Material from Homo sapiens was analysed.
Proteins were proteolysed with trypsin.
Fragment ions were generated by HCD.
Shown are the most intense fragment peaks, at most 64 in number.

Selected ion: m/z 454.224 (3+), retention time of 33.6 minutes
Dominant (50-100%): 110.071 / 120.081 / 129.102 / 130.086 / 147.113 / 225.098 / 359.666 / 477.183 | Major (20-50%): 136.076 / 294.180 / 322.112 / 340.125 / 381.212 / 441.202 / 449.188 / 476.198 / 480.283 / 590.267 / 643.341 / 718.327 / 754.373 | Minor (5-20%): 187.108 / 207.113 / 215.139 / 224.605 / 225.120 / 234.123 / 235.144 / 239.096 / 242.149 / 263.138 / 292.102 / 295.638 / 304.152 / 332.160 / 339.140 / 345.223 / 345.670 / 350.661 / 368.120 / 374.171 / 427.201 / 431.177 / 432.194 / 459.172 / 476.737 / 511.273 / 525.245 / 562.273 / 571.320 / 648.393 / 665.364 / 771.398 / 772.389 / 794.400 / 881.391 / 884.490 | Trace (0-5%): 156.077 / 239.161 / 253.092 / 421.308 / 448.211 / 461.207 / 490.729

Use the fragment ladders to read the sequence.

The neutral mass calculated from the precursor m/z 454.224 and charge 3+ is 1359.650 Da.

Take water plus a proton (19.018) as the start and read the y series from the C-terminus:
y1 147.113: +128.095 = K
y2 294.180: +147.067 = F
y3 381.212: +87.032 = S
y4 480.283: +99.071 = V
y5 643.341: +163.058 = Y
y6 771.398: +128.057 = Q
y7 884.490: +113.092 = L/I
The whole peptide (MH+) lies 476.17 above the last y ion, matching a gap, left open

Beginning at a proton (1.007), read the b ions from the N-terminus:
b2 225.098: +224.091 = perhaps H + S (order unknown)
b3 340.125: +115.027 = tentatively D
b4 477.183: +137.058 = H
b5 590.267: +113.084 = L/I
b6 718.327: +128.060 = Q
b7 881.391: +163.064 = Y

So far the sequence reads (224.091 Da)(115.027 Da)HLQYVSFK, with masses in place of the unread parts. L stands for leucine or isoleucine, which have the same mass.

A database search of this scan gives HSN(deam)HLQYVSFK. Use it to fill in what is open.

HS accounts for the 224.091 gap (calc. 224.091).
N(deam) accounts for the 115.027 gap (calc. 115.027).
The peptide's calculated mass is 1359.657 Da.

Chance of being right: 0.99
Fragment assignments:
110.071 → H immonium
120.081 → F immonium
477.183 → b4
129.102 → y1-H2O
359.666 → b6 2+
147.113 → y1
225.098 → b2
130.086 → y1-NH3
381.212 → y3
643.341 → y5
136.076 → Y immonium
340.125 → b3
590.267 → b5
718.327 → b6
480.283 → y4
754.373 → y6-NH3
294.180 → y2
322.112 → b3-H2O
441.202 → b7 2+
449.188 → a4
459.172 → b4-H2O
235.144 → internal-YV-CO
771.398 → y6
242.149 → internal-LQ
562.273 → a5
239.096 → b4 2+
263.138 → internal-YV
295.638 → b5 2+
525.245 → b9-H2O 2+
187.108 → internal-VS
432.194 → b7-H2O 2+
350.661 → b6-H2O 2+
884.490 → y7
881.391 → b7
511.273 → y8 2+
253.092 → internal-N(deam)H
490.729 → b8 2+